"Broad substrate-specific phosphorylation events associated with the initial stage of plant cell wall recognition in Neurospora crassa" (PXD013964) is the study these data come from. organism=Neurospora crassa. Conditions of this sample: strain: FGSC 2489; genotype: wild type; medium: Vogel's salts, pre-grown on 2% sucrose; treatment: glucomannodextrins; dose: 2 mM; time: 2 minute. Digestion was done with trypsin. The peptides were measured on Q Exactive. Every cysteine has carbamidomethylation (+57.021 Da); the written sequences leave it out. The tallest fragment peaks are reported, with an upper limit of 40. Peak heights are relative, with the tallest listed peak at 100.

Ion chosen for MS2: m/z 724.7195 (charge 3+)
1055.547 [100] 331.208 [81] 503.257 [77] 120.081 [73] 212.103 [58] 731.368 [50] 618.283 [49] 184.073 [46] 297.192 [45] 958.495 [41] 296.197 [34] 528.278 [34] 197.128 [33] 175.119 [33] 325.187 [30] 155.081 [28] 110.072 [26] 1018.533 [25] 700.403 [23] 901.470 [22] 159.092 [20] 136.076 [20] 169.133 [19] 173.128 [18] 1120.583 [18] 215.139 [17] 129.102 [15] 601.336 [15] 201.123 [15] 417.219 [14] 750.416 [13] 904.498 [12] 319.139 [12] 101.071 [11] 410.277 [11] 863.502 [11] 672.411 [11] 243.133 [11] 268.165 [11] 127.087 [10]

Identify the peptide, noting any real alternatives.
1. VPVVTGFFGNVPGGLLDGDVGR (99%)

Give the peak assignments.
1055.547 is y11, 331.208 is y3, 503.257 is y5, 120.081 is F immonium, 212.103 is int. PGG, 731.368 is y7, 618.283 is y6, 958.495 is y10, 296.197 is b3, 528.278 is y11++, 197.128 is b2, 175.119 is y1, 325.187 is int. PGGL, 155.081 is int. PG, 1018.533 is b10, 700.403 is b7, 901.470 is y9, 169.133 is a2, 173.128 is int. VT-CO, 601.336 is int. PVVTGF, 201.123 is int. VT, 904.498 is b9, 319.139 is int. FGN, 672.411 is a7, 127.087 is int. PG-CO

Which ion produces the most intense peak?
m/z 1055.547 is identified as y11, representing the last 11 residues (PGGLLDGDVGR), charge 1+.

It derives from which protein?
Aspartokinase (NCU04118, Q1K7N1), residues 218 to 239.

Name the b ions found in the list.
b2, b3, b7, b9 and b10.

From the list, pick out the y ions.
y1, y3, y5, y6, y7, y9, y10 and y11.